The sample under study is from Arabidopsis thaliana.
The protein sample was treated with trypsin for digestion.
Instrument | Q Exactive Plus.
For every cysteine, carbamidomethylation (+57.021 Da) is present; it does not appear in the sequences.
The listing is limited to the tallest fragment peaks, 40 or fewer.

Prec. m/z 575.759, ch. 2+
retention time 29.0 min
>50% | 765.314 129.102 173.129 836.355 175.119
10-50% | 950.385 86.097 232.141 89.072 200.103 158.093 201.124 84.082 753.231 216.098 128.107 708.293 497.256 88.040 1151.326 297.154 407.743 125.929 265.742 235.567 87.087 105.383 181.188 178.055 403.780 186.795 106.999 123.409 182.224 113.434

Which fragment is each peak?
y1 175.119 | y2 232.141 | y6 708.293 | y7 765.314 | y8 836.355 | y9 950.385 | b2 201.124 | y1-NH3 158.093 | b3-H2O 297.154 | a2 173.129 | internal TN 216.098

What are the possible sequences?
VTNAGCCGVGR [near certain]

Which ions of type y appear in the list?
y1, y2, y6, y7, y8 and y9.

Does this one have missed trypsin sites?
The peptide contains none.